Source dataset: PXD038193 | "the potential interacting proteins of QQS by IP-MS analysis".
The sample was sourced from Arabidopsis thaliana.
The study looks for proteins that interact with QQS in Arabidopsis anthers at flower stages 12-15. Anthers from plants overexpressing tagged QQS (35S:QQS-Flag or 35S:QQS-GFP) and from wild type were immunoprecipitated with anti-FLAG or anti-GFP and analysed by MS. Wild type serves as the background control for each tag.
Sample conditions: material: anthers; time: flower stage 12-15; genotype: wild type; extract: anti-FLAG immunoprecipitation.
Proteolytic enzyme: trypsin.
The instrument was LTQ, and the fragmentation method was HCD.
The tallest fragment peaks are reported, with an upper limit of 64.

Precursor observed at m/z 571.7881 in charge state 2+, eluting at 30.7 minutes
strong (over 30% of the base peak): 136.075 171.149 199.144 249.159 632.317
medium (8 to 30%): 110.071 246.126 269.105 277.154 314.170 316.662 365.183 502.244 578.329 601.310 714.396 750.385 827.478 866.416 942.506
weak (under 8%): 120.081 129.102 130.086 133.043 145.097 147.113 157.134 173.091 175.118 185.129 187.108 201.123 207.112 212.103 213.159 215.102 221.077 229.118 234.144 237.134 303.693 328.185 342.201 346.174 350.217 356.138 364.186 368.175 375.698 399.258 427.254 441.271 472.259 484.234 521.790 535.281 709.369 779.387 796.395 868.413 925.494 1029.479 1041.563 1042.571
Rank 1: IYSFPVTC(+57.02)R
How sure: 99%
Elemental formula: C52H79N13O14S | Error: +2.3 ppm | Share of listed intensity explained: 29% | Bond coverage: 5 of 8 | Cleavage: one end was not made by the enzyme
Annotation: 120.081 immonium F; 133.043 immonium C(cam); 136.075 immonium Y; 175.118 y1; 249.159 a2; 277.154 b2; 316.662 y5^2; 346.174 b3-H2O; 364.186 b3; 632.317 y5; 779.387 y6; 866.416 y7; 1029.479 y8